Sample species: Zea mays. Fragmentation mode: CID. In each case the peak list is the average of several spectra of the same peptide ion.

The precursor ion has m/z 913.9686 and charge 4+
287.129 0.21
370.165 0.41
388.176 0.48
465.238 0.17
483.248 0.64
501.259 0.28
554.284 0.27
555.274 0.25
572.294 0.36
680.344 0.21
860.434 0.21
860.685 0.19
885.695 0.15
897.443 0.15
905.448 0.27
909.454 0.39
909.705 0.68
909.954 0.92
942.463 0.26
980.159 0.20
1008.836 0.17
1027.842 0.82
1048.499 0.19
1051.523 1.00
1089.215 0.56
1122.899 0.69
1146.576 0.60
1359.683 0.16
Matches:
* NTATLAGSLFTLHC[Carbamidomethyl]SQIHIDLPTLSDEDKDVIK - probable
Elemental formula: C159H258N42O54S
Backbone bonds with an ion: 8 of 32
Stretches of unproven order: N1-T2, S8-L21, P22-L24, S25-K33
Ion assignments: 1048.50 [y_9], 1359.68 [y_12], 680.34 [y_12²⁺], 1008.84 [y_26³⁺], 1027.84 [y_27³⁺], 1051.52 [y_28³⁺], 1089.22 [y_29³⁺], 1122.90 [y_30³⁺], 1146.58 [y_31³⁺], 287.13 [b_3], 388.18 [b_4], 501.26 [b_5], 572.29 [b_6], 370.17 [b_4-H2O], 483.25 [b_5-H2O], 554.28 [b_6-H2O], 555.27 [b_6-NH3], 909.45 [precursor-H2O⁴⁺], 909.71 [precursor-NH3⁴⁺], 909.95 [precursor-NH3⁴⁺+i]